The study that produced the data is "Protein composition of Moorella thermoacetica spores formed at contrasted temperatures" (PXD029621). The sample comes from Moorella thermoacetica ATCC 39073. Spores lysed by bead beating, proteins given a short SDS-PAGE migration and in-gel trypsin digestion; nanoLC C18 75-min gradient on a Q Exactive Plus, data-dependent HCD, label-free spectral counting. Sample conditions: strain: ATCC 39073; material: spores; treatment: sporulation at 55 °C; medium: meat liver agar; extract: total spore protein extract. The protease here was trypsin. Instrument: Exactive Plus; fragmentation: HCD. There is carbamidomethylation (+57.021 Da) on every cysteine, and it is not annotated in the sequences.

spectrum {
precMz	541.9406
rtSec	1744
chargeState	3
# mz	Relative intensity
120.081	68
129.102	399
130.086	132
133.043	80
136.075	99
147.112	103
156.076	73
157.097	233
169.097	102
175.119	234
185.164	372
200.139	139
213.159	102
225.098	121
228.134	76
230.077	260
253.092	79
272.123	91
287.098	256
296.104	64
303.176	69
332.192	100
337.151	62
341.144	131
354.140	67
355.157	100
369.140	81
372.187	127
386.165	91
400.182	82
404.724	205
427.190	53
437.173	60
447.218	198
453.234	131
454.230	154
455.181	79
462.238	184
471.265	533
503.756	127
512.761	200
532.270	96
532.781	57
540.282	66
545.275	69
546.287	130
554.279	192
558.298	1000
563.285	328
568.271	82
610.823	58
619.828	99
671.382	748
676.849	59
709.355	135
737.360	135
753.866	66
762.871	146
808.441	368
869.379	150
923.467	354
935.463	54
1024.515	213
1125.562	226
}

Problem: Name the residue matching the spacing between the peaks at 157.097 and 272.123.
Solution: A difference of 115.026 is observed; it matches aspartate (D), residue mass 115.027.

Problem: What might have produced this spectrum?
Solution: VGDNITTDHISPAGAR
Confidence in the match: 99%

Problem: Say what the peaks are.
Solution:
y1+ +R	175.119
y3+ +GA	303.176
y5+ +PA	471.265
y6+ +S	558.298
y7+ +I	671.382
y8+ +H	808.441
y8++	404.724
y9+ +D	923.467
y9++	462.238
y10+ +T	1024.515
y10++	512.761
y11+ +T	1125.562
y11++	563.285
y12++ +I	619.828
y13++ +N	676.849
y15++ +GD	762.871
b2+ +VG	157.097
b3+ +D	272.123
b4+ +N	386.165
y9-H2O++	453.234
y10-H2O++	503.756
y11-H2O++	554.279
y12-H2O++	610.823
y15-H2O++	753.866
b4-NH3+	369.140
b11-H2O++	568.271
a2+	129.102
internal-PA	169.097
internal-NI-CO	200.139
internal-DH-CO	225.098
internal-NI	228.134
internal-DN	230.077
internal-DH	253.092
internal-GDN	287.098
internal-TDH	354.140
internal-GDNI	400.182

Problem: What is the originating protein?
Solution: Aconitase (Moth_1882, Q2RHA7), residues 473 to 488; the same sequence is also encoded elsewhere (other genes: 1).